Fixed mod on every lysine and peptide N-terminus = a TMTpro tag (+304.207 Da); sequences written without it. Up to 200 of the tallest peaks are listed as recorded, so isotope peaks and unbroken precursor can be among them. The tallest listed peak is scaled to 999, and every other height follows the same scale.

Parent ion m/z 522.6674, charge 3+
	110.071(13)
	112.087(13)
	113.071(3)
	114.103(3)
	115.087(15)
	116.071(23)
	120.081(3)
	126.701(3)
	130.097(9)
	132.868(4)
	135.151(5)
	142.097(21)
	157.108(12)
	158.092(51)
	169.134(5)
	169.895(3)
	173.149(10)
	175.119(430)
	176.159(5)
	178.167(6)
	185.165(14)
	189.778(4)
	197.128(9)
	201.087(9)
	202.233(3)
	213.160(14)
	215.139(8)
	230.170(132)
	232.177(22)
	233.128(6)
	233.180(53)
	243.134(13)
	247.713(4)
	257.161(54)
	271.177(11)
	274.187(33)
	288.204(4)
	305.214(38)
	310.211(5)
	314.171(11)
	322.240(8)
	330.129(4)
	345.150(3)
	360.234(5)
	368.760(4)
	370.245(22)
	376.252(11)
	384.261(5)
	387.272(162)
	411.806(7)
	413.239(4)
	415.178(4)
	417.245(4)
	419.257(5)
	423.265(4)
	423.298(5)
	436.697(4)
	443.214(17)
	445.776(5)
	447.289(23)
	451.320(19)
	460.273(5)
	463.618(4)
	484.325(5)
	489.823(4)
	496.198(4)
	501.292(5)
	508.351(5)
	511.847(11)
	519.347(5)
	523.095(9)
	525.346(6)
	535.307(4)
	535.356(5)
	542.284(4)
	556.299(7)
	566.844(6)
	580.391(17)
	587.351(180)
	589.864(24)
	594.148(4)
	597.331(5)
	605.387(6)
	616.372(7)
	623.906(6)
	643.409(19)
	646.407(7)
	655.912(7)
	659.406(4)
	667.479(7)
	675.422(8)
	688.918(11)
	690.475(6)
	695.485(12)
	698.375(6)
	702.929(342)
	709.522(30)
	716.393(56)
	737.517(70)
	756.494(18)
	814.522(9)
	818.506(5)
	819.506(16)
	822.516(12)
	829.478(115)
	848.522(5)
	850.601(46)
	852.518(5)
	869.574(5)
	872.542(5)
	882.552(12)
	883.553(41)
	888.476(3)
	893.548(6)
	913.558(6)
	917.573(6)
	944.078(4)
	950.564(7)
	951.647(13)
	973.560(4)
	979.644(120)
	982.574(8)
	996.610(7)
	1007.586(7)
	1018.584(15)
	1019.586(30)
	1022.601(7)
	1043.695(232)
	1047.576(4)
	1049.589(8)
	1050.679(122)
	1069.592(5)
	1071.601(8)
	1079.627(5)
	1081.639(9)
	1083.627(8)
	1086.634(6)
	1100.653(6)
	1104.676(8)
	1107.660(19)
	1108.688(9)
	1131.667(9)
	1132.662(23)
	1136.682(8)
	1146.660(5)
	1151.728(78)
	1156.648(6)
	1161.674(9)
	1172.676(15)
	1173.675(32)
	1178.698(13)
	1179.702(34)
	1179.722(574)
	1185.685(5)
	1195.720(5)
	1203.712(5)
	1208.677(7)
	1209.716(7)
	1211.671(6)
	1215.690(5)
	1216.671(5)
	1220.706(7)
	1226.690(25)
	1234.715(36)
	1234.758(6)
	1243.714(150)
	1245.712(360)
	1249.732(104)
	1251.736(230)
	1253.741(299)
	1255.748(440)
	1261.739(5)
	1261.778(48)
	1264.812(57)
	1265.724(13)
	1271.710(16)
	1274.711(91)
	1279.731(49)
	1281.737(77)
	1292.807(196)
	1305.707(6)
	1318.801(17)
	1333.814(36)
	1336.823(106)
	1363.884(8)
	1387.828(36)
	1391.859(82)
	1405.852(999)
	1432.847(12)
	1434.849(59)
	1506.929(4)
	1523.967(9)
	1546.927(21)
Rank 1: KLEAEIVR (almost certain, 99%)
Formula: C58[13C]14H126N14[15N]4O19 | Calculated monoisotopic mass: 1564.9798 Da | Mass error: +0.4 ppm | Intensity explained: 32% | Organism: Mus musculus | Measured neutral mass: 1564.980 Da
Explained peaks:
  112.087 imm R-NH3
  135.151 reporter ion
  157.108 y1-H2O
  158.092 y1-NH3
  175.119 y1
  257.161 y2-NH3
  274.187 y2
  305.214 cleaved tag
  314.171 internal LEA
  330.129 internal EAE
  370.245 y3-NH3
  387.272 y3
  413.239 internal AEIV
  443.214 internal LEAE
  587.351 y5
  709.522 a1
  716.393 y6
  737.517 b1
  829.478 y7
  850.601 b2
  951.647 a3
  979.644 b3
  1050.679 b4
  1151.728 a5
  1179.722 b5
  1264.812 a6
  1292.807 b6

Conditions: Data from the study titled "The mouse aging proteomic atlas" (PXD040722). Organism(s): Mus musculus. Conditions of this sample: strain: C57BL/6J; genotype: wild type; mixed in run: ages 6, 15, 24 and 30 months. enzyme=trypsin. The mass spectrometer was Orbitrap Fusion Lumos.